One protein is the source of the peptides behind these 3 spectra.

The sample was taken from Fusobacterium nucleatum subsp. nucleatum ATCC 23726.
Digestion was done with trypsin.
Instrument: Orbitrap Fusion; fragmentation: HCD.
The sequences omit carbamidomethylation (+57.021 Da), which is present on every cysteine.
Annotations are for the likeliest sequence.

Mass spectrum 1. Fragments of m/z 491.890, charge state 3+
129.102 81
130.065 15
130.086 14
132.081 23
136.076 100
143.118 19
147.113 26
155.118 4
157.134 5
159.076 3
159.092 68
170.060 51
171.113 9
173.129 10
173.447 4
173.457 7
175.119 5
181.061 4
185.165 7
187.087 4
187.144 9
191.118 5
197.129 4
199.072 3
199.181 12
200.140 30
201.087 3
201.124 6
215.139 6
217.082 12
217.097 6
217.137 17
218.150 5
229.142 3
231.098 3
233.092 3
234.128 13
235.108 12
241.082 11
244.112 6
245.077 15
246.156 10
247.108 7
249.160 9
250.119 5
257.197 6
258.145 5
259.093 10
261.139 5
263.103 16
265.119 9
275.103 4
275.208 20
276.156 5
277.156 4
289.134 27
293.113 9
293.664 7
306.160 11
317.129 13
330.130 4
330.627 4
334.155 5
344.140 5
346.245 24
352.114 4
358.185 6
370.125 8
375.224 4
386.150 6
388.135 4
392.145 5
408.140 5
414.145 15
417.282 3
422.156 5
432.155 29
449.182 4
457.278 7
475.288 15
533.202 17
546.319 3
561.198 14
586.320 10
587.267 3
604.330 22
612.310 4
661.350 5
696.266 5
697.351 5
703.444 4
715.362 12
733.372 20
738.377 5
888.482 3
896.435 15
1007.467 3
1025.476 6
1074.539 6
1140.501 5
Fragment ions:
| m/z | ion |
|---|---|
| 147.113 | y1 +K |
| 275.208 | y2 +K |
| 346.245 | y3 +A |
| 475.288 | y4 +E |
| 604.330 | y5 +E |
| 733.372 | y6 +E |
| 896.435 | y7 +Y |
| 1025.476 | y8 +E |
| 1140.501 | y9 +D |
| 334.155 | b2 +WF |
| 449.182 | b3 +D |
| 129.102 | y1-H2O |
| 130.086 | y1-NH3 |
| 257.197 | y2-H2O |
| 457.278 | y4-H2O |
| 229.142 | y4-H2O++ |
| 586.320 | y5-H2O |
| 293.664 | y5-H2O++ |
| 715.362 | y6-H2O |
| 358.185 | y6-H2O++ |
| 1007.467 | y8-H2O |
| 306.160 | a2 |
| 330.130 | internal EEA |
| 370.125 | internal EEE-H2O |
| 388.135 | internal EEE |
| 392.145 | internal FDE |
| 408.140 | internal DEY |
| 422.156 | internal EYE |
| 136.076 | Y immonium |
| 159.092 | W immonium |
Call: WFDEYEEEAKK (0.99)

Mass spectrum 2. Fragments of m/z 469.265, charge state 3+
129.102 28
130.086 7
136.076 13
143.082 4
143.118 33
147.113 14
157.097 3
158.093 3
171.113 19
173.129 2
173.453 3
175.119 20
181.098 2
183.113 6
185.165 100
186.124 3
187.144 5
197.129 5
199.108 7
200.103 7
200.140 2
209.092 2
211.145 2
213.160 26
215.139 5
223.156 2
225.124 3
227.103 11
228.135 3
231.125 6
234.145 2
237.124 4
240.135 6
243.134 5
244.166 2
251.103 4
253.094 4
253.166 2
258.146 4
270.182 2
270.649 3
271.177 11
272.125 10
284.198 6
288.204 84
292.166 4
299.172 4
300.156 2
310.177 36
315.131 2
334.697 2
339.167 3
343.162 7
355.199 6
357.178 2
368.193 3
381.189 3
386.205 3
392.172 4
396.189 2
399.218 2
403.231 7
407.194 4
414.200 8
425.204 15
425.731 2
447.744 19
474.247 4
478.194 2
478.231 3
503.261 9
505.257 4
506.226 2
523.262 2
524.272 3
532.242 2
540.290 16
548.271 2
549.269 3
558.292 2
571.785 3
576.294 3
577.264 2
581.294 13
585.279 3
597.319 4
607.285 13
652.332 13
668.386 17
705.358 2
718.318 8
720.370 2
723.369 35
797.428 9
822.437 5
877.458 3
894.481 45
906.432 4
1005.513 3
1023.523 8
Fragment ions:
| m/z | ion |
|---|---|
| 175.119 | y1 +R |
| 288.204 | y2 +I |
| 403.231 | y3 +D |
| 540.290 | y4 +H |
| 270.649 | y4++ |
| 668.386 | y5 +K |
| 334.697 | y5++ |
| 797.428 | y6 +E |
| 399.218 | y6++ |
| 894.481 | y7 +P |
| 447.744 | y7++ |
| 1023.523 | y8 +E |
| 597.319 | y10++ +GI |
| 213.160 | b2 +VL |
| 270.182 | b3 +G |
| 158.093 | y1-NH3 |
| 271.177 | y2-NH3 |
| 386.205 | y3-NH3 |
| 523.262 | y4-NH3 |
| 877.458 | y7-NH3 |
| 1005.513 | y8-H2O |
| 503.261 | y8-H2O++ |
| 185.165 | a2 |
| 143.118 | internal LG-CO |
| 171.113 | internal LG |
| 199.108 | internal EP-CO |
| 209.092 | internal EP-H2O |
| 215.139 | internal IE-CO |
| 225.124 | internal IE-H2O |
| 227.103 | internal EP |
| 240.135 | internal EK-H2O |
| 243.134 | internal IE |
| 253.094 | internal HD |
| 258.146 | internal EK |
| 300.156 | internal GIE |
| 355.199 | internal PEK |
| 381.189 | internal KHD |
| 607.285 | internal PEKHD |
| 720.370 | internal PEKHDI |
Call: VLGIEPEKHDIR (0.99)
Probably co-isolated: LVAAGVDYK, charge 2, m/z 468.26; its peaks: y1 147.113, b3 284.198, y2 310.177, y3 425.204, y4 524.272, y5 581.294, y6 652.332, y7 723.369, y8 822.437

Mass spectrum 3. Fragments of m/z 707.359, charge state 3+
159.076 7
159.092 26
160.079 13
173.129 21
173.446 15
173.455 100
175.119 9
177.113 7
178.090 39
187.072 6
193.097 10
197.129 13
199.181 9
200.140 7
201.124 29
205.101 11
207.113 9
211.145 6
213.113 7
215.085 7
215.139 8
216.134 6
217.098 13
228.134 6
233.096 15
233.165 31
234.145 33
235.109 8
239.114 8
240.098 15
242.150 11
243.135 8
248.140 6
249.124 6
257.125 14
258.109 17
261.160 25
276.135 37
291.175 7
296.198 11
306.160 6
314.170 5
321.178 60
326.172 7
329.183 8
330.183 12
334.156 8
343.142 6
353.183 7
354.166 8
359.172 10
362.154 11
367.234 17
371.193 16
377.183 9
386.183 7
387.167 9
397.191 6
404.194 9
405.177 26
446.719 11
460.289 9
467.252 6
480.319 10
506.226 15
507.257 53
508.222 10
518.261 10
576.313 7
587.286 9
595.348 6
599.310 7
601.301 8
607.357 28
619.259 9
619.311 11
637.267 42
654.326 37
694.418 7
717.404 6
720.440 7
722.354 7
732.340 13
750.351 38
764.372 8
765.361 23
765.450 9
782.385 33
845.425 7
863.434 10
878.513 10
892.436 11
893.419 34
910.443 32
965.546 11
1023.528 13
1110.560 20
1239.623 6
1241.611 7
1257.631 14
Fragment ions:
| m/z | ion |
|---|---|
| 234.145 | y2 +SK |
| 321.178 | y3 +S |
| 507.257 | y4 +W |
| 654.326 | y5 +F |
| 782.385 | y6 +Q |
| 910.443 | y7 +Q |
| 1023.528 | y8 +L |
| 1110.560 | y9 +S |
| 1257.631 | y10 +F |
| 233.096 | b2 +MT |
| 508.222 | b4 +FQ |
| 637.267 | b5 +E |
| 750.351 | b6 +I |
| 863.434 | b7 +I |
| 216.134 | y2-H2O |
| 764.372 | y6-H2O |
| 765.361 | y6-NH3 |
| 892.436 | y7-H2O |
| 893.419 | y7-NH3 |
| 446.719 | y7-H2O++ |
| 1239.623 | y10-H2O |
| 215.085 | b2-H2O |
| 362.154 | b3-H2O |
| 619.259 | b5-H2O |
| 732.340 | b6-H2O |
| 845.425 | b7-H2O |
| 205.101 | a2 |
| 722.354 | a6 |
| 329.183 | internal SLQ |
| 353.183 | internal QEI-H2O |
| 359.172 | internal TFQ-H2O |
| 371.193 | internal QEI |
| 377.183 | internal TFQ |
| 387.167 | internal FQE-H2O |
| 404.194 | internal QQF |
| 405.177 | internal FQE |
| 506.226 | internal TFQE |
| 518.261 | internal FQEI |
| 159.092 | W immonium |
Call: MTFQEIIFSLQQFWSSK (0.99)

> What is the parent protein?
Glycine--tRNA ligase alpha subunit (glyQ, Q8RH45).

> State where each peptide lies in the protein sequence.
MTFQEIIFSLQQFWSSK (1-17), VLGIEPEKHDIR (98-109), WFDEYEEEAKK (212-222).

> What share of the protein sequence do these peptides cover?
Covered: 40 of 290 residues = 14%.